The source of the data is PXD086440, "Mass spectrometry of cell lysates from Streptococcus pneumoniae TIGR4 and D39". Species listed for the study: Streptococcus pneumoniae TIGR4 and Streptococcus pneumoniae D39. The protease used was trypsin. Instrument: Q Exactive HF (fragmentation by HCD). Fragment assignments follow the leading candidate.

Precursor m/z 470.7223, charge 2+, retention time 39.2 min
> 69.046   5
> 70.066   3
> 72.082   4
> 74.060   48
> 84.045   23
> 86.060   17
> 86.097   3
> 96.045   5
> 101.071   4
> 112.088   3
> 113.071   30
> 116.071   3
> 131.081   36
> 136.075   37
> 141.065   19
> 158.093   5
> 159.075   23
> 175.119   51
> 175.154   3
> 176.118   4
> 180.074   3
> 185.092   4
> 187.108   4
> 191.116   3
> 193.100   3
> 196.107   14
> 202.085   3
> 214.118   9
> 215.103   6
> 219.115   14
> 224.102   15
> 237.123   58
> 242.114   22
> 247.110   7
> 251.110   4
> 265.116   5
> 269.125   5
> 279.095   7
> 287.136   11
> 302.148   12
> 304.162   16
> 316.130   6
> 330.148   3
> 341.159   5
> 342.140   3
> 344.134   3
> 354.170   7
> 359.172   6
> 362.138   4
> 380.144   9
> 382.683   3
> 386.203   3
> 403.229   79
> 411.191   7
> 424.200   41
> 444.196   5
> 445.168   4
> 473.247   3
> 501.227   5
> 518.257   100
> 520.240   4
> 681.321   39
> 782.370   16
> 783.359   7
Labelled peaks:
mz,ion
175.119,y1 +R
304.162,y2 +E
403.229,y3 +V
518.257,y4 +D
681.321,y5 +Y
782.370,y6 +T
159.075,b2 +GT
158.093,y1-NH3
287.136,y2-NH3
386.203,y3-NH3
501.227,y4-NH3
382.683,y6-H2O^2
141.065,b2-H2O
242.114,b3-H2O
131.081,a2
187.108,int DV-CO
215.103,int DV
237.123,int TY-CO
247.110,int TY-H2O
265.116,int TY
279.095,int YD
380.144,int TYD
72.082,imm. V
74.060,imm. T
84.045,imm. E-H2O
112.088,imm. R-NH3
136.075,imm. Y
Putative peptide: GTTYDVER, probability 99%
PTMs: none
Chemical formula: C39H61N11O16
Calculated mass: 939.4298 Da
Backbone bonds with an ion: 6 of 7
Precursor neutral mass: 939.430 Da